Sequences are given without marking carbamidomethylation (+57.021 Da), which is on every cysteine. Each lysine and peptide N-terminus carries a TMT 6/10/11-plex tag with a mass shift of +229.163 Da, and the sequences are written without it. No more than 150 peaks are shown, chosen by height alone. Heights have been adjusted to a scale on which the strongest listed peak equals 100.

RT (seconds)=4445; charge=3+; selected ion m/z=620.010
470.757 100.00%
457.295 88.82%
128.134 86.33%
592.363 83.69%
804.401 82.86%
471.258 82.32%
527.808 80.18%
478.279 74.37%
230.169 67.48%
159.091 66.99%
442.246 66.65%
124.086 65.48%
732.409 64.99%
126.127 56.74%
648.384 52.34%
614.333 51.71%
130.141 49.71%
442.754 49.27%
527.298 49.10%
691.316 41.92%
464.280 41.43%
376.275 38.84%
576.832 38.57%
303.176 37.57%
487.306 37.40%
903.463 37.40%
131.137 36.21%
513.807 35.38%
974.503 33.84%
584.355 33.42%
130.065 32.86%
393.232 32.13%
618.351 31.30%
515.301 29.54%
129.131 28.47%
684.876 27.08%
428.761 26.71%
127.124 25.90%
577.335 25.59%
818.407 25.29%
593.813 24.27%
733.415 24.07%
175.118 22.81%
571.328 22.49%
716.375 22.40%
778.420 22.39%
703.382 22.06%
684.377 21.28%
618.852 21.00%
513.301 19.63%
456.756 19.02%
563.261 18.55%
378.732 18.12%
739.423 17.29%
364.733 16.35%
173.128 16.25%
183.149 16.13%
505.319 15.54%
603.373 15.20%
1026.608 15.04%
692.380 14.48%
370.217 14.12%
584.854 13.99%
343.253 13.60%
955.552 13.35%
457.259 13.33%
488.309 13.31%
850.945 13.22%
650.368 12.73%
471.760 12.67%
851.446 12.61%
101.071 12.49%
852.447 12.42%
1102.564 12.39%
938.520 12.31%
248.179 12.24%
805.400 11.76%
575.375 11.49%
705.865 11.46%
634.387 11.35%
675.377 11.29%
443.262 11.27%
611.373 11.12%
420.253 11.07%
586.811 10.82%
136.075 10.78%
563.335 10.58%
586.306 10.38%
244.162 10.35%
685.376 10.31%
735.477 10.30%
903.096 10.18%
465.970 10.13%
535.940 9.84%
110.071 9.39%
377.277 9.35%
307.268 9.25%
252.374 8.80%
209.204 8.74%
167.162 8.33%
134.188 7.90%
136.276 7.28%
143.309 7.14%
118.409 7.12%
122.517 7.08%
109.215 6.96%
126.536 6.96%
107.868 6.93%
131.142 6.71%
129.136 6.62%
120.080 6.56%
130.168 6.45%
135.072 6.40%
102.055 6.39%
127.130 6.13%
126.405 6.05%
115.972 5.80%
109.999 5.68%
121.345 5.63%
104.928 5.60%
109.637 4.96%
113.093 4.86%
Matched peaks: 128.134 = reporter ion, 804.401 = y6, 527.808 = b7^2, 478.279 = b6^2, 230.169 = tag ion, 126.127 = reporter ion, 648.384 = b9^2, 614.333 = p-NH3^3, 130.141 = reporter ion, 442.754 = b5^2, 691.316 = y5, 303.176 = y2, 903.463 = y7, 131.137 = reporter ion, 974.503 = y8, 584.355 = b8^2, 129.131 = reporter ion, 127.124 = reporter ion, 175.118 = y1, 778.420 = b11^2, 563.261 = y4, 378.732 = b4^2, 739.423 = b4-NH3, 370.217 = b4-NH3^2, 584.854 = b8^2 13C, 955.552 = b6, 101.071 = imm(Q), 1102.564 = y9, 938.520 = b6-NH3, 805.400 = y6 13C, 611.373 = b3-NH3, 131.142 = reporter ion, 129.136 = reporter ion, 102.055 = imm(E), 127.130 = reporter ion
Leading candidate: RELQQAVLQMEQR [firm]
PTMs: only the fixed ones
Bonds covered: 8 of 12
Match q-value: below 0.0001
Protein: Nucleobindin-1 (NUCB1, A0ABI8A8I7)

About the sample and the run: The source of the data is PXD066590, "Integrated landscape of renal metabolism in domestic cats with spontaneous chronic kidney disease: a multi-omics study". The sample was obtained from Felis catus. Recorded for this sample: material: kidney medulla. Protein digestion was performed with trypsin. Tandem mass spectra were obtained on Orbitrap Fusion Lumos.